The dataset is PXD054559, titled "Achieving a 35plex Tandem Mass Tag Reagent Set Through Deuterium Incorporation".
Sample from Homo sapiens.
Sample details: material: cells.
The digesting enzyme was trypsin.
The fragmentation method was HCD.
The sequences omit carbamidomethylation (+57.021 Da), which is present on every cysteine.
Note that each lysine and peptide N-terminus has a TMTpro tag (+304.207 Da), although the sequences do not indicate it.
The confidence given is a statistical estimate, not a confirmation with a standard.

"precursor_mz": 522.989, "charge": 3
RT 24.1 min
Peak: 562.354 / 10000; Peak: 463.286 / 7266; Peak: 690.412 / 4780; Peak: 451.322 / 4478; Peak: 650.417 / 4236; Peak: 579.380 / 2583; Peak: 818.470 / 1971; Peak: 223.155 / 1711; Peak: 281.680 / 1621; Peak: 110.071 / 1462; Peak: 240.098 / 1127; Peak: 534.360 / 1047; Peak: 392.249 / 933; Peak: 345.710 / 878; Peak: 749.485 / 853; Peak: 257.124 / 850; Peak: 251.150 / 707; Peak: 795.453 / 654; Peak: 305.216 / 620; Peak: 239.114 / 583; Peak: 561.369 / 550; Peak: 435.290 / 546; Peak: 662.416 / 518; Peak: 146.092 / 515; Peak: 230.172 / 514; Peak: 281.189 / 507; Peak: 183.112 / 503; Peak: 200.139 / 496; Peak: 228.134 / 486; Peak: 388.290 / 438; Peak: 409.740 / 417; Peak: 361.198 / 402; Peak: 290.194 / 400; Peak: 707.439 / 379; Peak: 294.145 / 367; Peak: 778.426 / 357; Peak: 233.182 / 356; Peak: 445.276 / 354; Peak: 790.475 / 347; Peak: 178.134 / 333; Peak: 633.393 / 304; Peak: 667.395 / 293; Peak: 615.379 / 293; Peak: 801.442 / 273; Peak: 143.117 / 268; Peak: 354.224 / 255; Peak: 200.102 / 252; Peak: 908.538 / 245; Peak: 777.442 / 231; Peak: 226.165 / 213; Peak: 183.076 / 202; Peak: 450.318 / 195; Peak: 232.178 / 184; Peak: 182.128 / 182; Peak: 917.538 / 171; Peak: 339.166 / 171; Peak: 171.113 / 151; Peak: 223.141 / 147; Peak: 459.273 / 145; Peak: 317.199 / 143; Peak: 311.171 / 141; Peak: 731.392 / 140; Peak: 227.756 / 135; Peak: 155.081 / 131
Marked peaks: AV-CO internal = 143.117, AV internal = 171.113, AQ internal = 200.102, VQ-CO internal = 200.139, y1++ = 226.165, VQ internal = 228.134, QQ internal = 257.124, y2-NH3++ = 281.680, y2++ = 290.194, tag ion = 305.216, y3-NH3++ = 317.199, b1 = 392.249, a2 = 435.290, b2-H2O = 445.276, y1 = 451.322, b2 = 463.286, a3 = 534.360, y2-H2O = 561.369, b3 = 562.354, y2 = 579.380, y3-NH3 = 633.393, y3 = 650.417, a4 = 662.416, b4 = 690.412, y4 = 749.485, a5 = 790.475, b5-NH3 = 801.442, b5 = 818.470, b6 = 917.538
Peptide call: SAVQQVAQK - 0.99
Mods: only the fixed ones
Calculated mass: 1565.9386 Da
Explained intensity: 75%
Source protein: Zinc finger and BTB domain-containing protein 11 (ZBTB11, O95625)
Species: Homo sapiens
Measured neutral mass: 1565.945 Da